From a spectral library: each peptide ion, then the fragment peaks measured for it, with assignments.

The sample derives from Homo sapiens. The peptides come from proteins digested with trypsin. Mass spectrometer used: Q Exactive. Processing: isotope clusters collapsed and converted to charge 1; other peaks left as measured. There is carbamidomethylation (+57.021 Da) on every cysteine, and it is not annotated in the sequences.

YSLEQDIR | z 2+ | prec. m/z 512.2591
120.082   5
129.103   5
136.077   100 "Y immonium"
140.145   4
143.119   3
147.114   3
158.094   4 "y1-NH3"
159.114   2
173.130   11 "internal SL-CO"
175.120   20 "y1"
178.088   10
201.125   5 "internal SL"
215.141   5 "internal LE-CO"
223.109   20 "a2"
226.121   2
233.094   6 "b2-H2O"
235.121   8
240.099   2
243.135   3 "internal LE"
244.094   3 "internal QD"
251.105   9 "b2"
271.178   3 "y2-NH3"
274.189   2
288.205   72 "y2"
342.191   12
355.128   4
403.234   3 "y3"
456.272   5
494.312   6
514.267   4 "y4-NH3"
531.292   15 "y4"
539.309   4
567.303   8
638.375   2
642.326   4 "y5-H2O"
660.336   26 "y5"
723.395   4
773.421   26 "y6"
842.448   3 "y7-H2O"
860.454   38 "y7"
Est. probability: 0.99

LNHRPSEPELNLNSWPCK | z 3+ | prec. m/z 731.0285
120.082   17
129.103   20 "y1-H2O"
130.066   8
130.088   7 "y1-NH3"
136.077   17
147.114   13 "y1"
159.093   24 "W immonium"
169.135   9
175.121   12
178.055   14
183.114   11
185.094   6 "internal PS"
199.109   7 "internal EP-CO"
200.141   8 "a2"
211.109   9 "b2-NH3"
227.104   14 "internal EP"
228.136   14 "b2"
230.098   13 "internal PC-CO"
258.092   33 "internal PC"
307.146   22 "y2"
404.199   100 "y3"
504.273   6 "b4-NH3"
521.300   10 "b4"
560.281   6
590.275   10 "y4"
644.332   9 "b11++"
791.359   12 "y6"
806.435   20 "a7"
817.398   10 "b7-NH3"
834.429   55 "b7"
901.462   6
904.436   8 "y7"
931.484   10 "b8"
1018.490   12 "y8"
1032.531   25 "a9"
1043.500   8 "b9-NH3"
1057.551   7
1060.526   69 "b9"
1173.610   14 "b10"
1287.649   12 "b11"
Est. probability: 0.99